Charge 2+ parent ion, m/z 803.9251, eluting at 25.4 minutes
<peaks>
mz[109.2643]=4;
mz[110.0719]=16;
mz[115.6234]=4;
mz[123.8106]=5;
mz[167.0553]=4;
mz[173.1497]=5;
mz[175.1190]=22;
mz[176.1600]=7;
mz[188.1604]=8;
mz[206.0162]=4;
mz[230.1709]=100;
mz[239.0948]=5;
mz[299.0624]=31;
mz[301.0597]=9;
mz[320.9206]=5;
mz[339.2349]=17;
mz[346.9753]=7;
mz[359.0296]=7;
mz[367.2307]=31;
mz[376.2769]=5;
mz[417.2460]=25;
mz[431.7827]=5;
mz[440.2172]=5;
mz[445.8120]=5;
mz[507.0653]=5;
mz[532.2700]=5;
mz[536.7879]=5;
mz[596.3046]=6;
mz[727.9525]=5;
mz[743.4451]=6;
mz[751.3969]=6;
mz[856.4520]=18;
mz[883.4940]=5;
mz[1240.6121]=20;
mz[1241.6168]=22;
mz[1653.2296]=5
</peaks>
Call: (+229.16)-HPASEPNLDLER
Est. probability: 90%
Modifications: a TMT 6/10/11-plex tag on the N-terminus
Precursor error: +2.7 ppm
Source protein: Microtubule-actin cross-linking factor 1, isoforms 1/2/3/4 (Macf1, Q9QXZ0)
Neutral mass: 1605.836 Da
Order taken from the database: P2-E5, P6-L8, L10-E11
Annotated peaks: 230.1709 = cleaved tag, 367.2307 = b1+, 417.2460 = y3+, 175.1190 = y1+, 1241.6168 = y11+ M+1, 1240.6121 = y11+, 856.4520 = y7+, 339.2349 = a1+, 110.0719 = imm. H, 751.3969 = b5+, 440.2172 = int. PNLD, 532.2700 = y4+

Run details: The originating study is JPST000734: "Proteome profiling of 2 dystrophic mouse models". Sample: Mus musculus. Experimental condition: strain: C57BL/6 background; material: tibialis anterior muscle; health: mixed: healthy and Duchenne muscular dystrophy models; time: 80 weeks of age; multiplexed genotypes: wild type, mdx, mdx52 (3 mice each); fraction: IEF fraction 66. Cleaved with trypsin. Fragmentation was carried out by HCD, with Q Exactive as the instrument.